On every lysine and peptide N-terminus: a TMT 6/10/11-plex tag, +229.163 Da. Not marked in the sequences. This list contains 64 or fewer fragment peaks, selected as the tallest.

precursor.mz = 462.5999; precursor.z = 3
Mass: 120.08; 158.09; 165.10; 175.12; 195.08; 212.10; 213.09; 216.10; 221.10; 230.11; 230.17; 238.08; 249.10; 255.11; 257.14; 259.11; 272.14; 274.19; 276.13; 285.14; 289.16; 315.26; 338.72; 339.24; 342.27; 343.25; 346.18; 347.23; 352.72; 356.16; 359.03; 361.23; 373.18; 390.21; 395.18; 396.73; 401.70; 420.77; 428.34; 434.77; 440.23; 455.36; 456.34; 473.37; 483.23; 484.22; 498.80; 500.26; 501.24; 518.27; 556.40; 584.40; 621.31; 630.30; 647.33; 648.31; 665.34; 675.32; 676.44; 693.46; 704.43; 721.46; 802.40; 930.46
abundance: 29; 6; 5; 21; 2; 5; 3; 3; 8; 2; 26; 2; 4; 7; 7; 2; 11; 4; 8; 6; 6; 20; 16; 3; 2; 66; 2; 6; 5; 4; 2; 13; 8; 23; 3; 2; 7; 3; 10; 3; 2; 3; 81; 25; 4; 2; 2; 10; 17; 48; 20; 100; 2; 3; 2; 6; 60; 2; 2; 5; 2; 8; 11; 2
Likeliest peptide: LLQHFQTNR, very strong, 99%
Molecular formula: C59[13C]4H101N18[15N]O16 | Theoretical neutral mass: 1384.7778 Da | Share of listed intensity explained: 84% | From protein: Krueppel homolog 2 (Kr-h2, Q9V447) | Species: Drosophila melanogaster | Observed mass: 1384.778 Da
Peak labels: 120.08 imm(F); 158.09 y1-NH3; 175.12 y1; 212.10 QT-H2O internal; 216.10 TN internal; 230.11 QT internal; 230.17 intact tag; 257.14 HF-CO internal; 272.14 y2-NH3; 276.13 FQ internal; 285.14 HF internal; 289.16 y2; 315.26 a1; 343.25 b1; 352.72 b4-NH3²⁺; 361.23 b4²⁺; 373.18 y3-NH3; 390.21 y3; 401.70 y6²⁺; 428.34 a2; 434.77 b5²⁺; 456.34 b2; 498.80 b6²⁺; 500.26 y4-H2O; 501.24 y4-NH3; 518.27 y4; 556.40 a3; 584.40 b3; 647.33 y5-H2O; 648.31 y5-NH3; 665.34 y5; 693.46 a4; 704.43 b4-NH3; 721.46 b4; 802.40 y6; 930.46 y7

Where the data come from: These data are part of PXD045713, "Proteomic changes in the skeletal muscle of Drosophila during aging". Sample from Drosophila melanogaster. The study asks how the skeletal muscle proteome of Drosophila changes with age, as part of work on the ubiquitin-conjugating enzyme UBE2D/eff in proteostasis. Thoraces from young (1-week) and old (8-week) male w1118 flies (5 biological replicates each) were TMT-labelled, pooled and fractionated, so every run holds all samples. Recorded for this sample: run type: fraction series; strain: w1118; material: thorax (skeletal muscle), male; mixed conditions: age 1 week and 8 weeks; fraction: 12. Cleavage enzyme: trypsin. MS2 spectra: HCD, acquired on Orbitrap Fusion.